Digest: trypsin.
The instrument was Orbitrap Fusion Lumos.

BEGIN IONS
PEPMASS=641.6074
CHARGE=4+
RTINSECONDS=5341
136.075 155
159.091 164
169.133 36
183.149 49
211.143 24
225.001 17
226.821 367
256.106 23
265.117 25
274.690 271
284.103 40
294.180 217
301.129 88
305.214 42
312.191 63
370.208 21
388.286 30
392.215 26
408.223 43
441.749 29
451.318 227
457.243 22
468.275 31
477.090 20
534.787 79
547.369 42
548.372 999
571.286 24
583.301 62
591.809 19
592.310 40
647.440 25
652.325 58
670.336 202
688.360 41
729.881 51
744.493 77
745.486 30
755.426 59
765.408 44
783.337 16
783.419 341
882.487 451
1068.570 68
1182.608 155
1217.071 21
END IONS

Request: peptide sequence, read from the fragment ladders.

The 4+ precursor at m/z 641.6074 corresponds to a neutral mass of 2562.400 Da.

y series read C-terminus first; origin at water plus a proton (19.018):
y1 451.318: +432.300 = K(+304.21)
y2 548.372: +97.054 = P
y3 647.440: +99.068 = V
y4 744.493: +97.053 = P
The last y ion falls 1818.91 short of MH+, which corresponds to an unassigned stretch

Reading from the N-terminal end, the b series starts at a proton (1.007):
b1 468.275: +467.268 = Y with the terminal +304.21
b2 583.301: +115.026 = D
b3 670.336: +87.035 = S
b4 783.419: +113.083 = L/I
b5 882.487: +99.068 = V
b6 1068.570: +186.083 = W
b7 1182.608: +114.038 = N

Joining the ladders at b 1182.608 and y 744.493: 637.31 = an unassigned stretch

The steps fix (tmtpro)-YDSLVWN<637.31>PVPK(tmtpro), where a mass stands for residues that they leave open. Mass does not tell L from I, so L stands for either.

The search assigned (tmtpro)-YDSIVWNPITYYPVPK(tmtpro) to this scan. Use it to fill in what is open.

PITYY weighs 637.311, for the gap of 637.31.
Total: 2562.402 Da calculated, 2562.400 Da from the precursor.

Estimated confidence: very high, 99%
Peak labels:
  548.372 y2
  882.487 b5
  783.419 b4
  274.690 y2 2+
  451.318 y1
  294.180 internal PVP
  670.336 b3
  159.091 W immonium
  136.075 Y immonium
  1182.608 b7
  301.129 internal WN
  744.493 y4
  1068.570 b6
  312.191 internal PIT
  583.301 b2
  755.426 a4
  652.325 b3-H2O
  183.149 internal PI-CO
  765.408 b4-H2O
  305.214 whole tag
  468.275 b1
  647.440 y3
  265.117 internal TY
  211.143 internal PI
  457.243 internal YPVP